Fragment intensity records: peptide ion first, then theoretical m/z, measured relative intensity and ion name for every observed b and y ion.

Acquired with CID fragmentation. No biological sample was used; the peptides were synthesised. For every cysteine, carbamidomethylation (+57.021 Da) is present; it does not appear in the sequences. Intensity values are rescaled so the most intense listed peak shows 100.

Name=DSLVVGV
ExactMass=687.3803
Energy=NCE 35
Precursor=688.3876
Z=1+
Product m/z    Height         assignment
============================================
316.15         9              b3
373.24         2              y4
415.22         35             b4
486.33         5              y5
514.29         51             b5
571.31         100            b6

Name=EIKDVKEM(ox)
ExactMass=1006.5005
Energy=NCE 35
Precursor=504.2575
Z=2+
Product m/z    Height         assignment
============================================
166.05         8              y1
295.10         8              y2
357.21         4              b6^2+
371.23         14             b3
421.73         12             b7^2+
423.19         29             y3
439.74         4              y7^2+
486.26         100            b4
522.26         84             y4
585.32         24             b5
637.29         51             y5
713.42         18             b6
842.46         10             b7

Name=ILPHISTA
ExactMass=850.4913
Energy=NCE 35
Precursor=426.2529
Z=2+
Product m/z    Height         assignment
============================================
191.10         3              y2
227.18         38             b2
278.13         2              y3
313.17         3              y6^2+
324.23         2              b3
331.21         4              b6^2+
369.71         9              y7^2+
381.73         71             b7^2+
391.22         3              y4
461.29         2              b4
574.37         3              b5
625.33         100            y6
661.40         4              b6
738.41         5              y7
762.45         8              b7

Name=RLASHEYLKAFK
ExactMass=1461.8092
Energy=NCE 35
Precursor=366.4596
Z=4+
Product m/z    Height         assignment
============================================
135.60         4              b2^2+
147.11         16             y1
147.59         1              y2^2+
171.12         2              b3^2+
183.11         8              y3^2+
214.63         2              b4^2+
247.16         6              y4^2+
270.19         13             b2
283.16         23             b5^2+
294.18         16             y2
303.70         3              y5^2+
324.18         2              b8^3+
341.23         19             b3
345.86         30             y8^3+
347.69         56             b6^2+
366.87         2              b9^3+
374.87         7              y9^3+
385.23         18             y6^2+
390.55         10             b10^3+
398.55         4              y10^3+
428.26         17             b4
429.22         100            b7^2+
436.24         2              y11^3+
439.58         34             b11^3+
449.76         11             y7^2+
485.76         29             b8^2+
493.31         8              y4
518.28         29             y8^2+
549.81         9              b9^2+
561.80         6              y9^2+
565.32         5              b5
585.32         4              b10^2+
597.32         2              y10^2+
606.40         3              y5
694.36         5              b6
769.46         2              y6
857.43         2              b7

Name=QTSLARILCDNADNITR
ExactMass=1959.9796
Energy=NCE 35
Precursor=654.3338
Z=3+
Product m/z    Height         assignment
============================================
230.11         4              b2
276.17         21             y2
385.73         6              b7^2+
389.25         6              y3
402.20         4              y7^2+
442.27         9              b8^2+
501.27         2              b5
503.29         38             y4
539.73         32             y9^2+
579.80         8              b10^2+
596.27         8              y10^2+
618.32         47             y5
636.82         38             b11^2+
672.34         9              b12^2+
689.36         30             y6
729.85         4              b13^2+
730.87         15             y12^2+
766.39         40             y13^2+
770.45         9              b7
786.88         4              b14^2+
803.40         15             y7
822.93         8              y14^2+
843.42         8              b15^2+
866.44         100            y15^2+
883.54         2              b8
916.97         4              y16^2+
918.43         15             y8
1078.46        26             y9

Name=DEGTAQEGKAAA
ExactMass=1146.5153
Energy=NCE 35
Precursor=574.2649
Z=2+
Product m/z    Height         assignment
============================================
232.13         1              y3
245.08         3              b2
360.22         1              y4
403.15         4              b4
417.25         7              y5
452.23         2              y10^2+
458.70         3              b9^2+
474.18         4              b5
494.22         37             b10^2+
516.75         9              y11^2+
529.74         100            b11^2+
546.29         9              y6
602.24         4              b6
674.35         5              y7
731.28         7              b7
745.38         8              y8
788.31         3              b8
846.43         1              y9
903.45         6              y10
916.40         8              b9
987.44         15             b10

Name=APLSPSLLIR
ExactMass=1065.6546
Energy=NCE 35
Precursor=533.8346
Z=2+
Product m/z    Height         assignment
============================================
169.10         6              b2
175.12         2              y1
282.18         8              b3
288.20         2              y2
349.73         19             y6^2+
369.21         25             b4
393.25         2              y7^2+
401.29         3              y3
449.79         2              y8^2+
498.32         36             y9^2+
514.37         2              y4
601.40         4              y5
666.38         1              b7
698.46         100            y6
779.47         2              b8
785.49         57             y7
892.55         3              b9
898.57         30             y8

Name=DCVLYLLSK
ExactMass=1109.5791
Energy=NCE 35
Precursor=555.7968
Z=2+
Product m/z    Height         assignment
============================================
234.14         14             y2
276.06         37             b2
347.23         13             y3
375.13         38             b3
460.31         20             y4
488.22         27             b4
498.28         5              y8^2+
623.38         58             y5
651.28         9              b5
736.46         100            y6
764.36         13             b6
835.53         88             y7
877.45         21             b7
964.48         4              b8

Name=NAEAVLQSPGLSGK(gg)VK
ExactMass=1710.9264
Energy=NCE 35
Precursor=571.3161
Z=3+
Product m/z    Height         assignment
============================================
186.09         14             b2
315.13         14             b3
386.17         11             b4
450.27         52             y8^2+
485.24         24             b5
488.32         2              y3
493.79         22             y9^2+
545.34         10             y4
557.81         22             y10^2+
598.32         8              b6
614.36         46             y11^2+
632.37         13             y5
663.89         40             y12^2+
699.41         67             y13^2+
726.38         10             b7
745.46         3              y6
763.93         100            y14^2+
799.45         8              y15^2+
802.48         3              y7
813.41         10             b8
899.53         13             y8
967.48         2              b10
986.56         6              y9

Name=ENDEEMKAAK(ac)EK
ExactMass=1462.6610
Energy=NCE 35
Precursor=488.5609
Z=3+
Product m/z    Height         assignment
============================================
147.11         4              y1
223.63         3              y3^2+
244.09         4              b2
259.15         18             y4^2+
276.16         14             y2
294.67         23             y5^2+
359.12         87             b3
424.24         100            y7^2+
438.67         4              b7^2+
446.26         85             y3
474.19         3              b8^2+
509.71         2              b9^2+
517.30         76             y4
553.28         67             y9^2+
588.34         61             y5
594.76         2              b10^2+
610.79         62             y10^2+
617.20         5              b5
659.28         2              b11^2+
667.82         6              y11^2+
716.43         4              y6
748.25         3              b6
847.47         3              y7
1018.41        1              b9

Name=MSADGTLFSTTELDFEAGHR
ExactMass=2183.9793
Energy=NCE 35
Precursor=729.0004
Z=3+
Product m/z    Height         assignment
============================================
219.08         2              b2
358.68         2              y6^2+
369.20         2              y3
405.14         5              b4
440.24         3              y4
563.21         2              b6
569.28         1              y5
587.78         2              y10^2+
638.30         3              y11^2+
676.30         3              b7
681.82         16             y12^2+
716.35         6              y6
755.35         38             y13^2+
811.89         32             y14^2+
823.37         2              b8
831.37         4              y7
862.42         18             y15^2+
890.93         26             y16^2+
944.46         2              y8
948.44         49             y17^2+
983.96         100            y18^2+
1005.94        2              b19^2+
1027.48        76             y19^2+
1073.50        2              y9

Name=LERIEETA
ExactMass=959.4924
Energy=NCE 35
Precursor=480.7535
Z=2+
Product m/z    Height         assignment
============================================
191.10         12             y2
243.13         7              b2
320.15         4              y3
385.71         4              b6^2+
399.24         8              b3
424.21         3              y7^2+
436.23         100            b7^2+
449.19         10             y4
512.32         6              b4
562.27         3              y5
641.36         18             b5
718.37         8              y6
770.40         32             b6
871.45         7              b7